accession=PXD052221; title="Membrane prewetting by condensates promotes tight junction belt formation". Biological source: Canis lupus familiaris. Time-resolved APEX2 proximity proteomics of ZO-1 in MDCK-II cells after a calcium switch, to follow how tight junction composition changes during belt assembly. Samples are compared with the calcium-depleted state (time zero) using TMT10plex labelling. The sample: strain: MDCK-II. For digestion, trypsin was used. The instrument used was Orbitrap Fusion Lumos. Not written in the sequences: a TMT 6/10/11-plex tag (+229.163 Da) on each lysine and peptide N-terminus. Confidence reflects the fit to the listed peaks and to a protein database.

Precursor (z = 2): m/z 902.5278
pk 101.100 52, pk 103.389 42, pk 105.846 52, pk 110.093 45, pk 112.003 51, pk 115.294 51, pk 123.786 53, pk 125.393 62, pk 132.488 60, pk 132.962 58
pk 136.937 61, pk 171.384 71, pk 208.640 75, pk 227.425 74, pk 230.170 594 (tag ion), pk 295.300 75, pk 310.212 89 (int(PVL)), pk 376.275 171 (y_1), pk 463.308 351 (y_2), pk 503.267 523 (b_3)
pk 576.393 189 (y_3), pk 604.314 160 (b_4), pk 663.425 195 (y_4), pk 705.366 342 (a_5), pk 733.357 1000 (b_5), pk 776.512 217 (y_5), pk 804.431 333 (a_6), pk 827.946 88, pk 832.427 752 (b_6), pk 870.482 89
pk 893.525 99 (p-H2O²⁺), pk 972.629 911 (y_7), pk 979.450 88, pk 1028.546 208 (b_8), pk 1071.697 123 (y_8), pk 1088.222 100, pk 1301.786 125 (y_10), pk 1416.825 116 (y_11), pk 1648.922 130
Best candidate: GTDTEVPVLSLSK (99%)
Mods: only the fixed ones | Molecular formula: C74[13C]8H140N16[15N]2O26 | Intensity explained: 83% | Cleavages seen: 10 of 12 | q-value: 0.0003 | Source protein: Nucleolar protein 1 (NOP2, A0A8I3Q5B1) | Location: 728-740 | Organism: Canis lupus | Order not shown by the fragments: G1-T2, P7-V8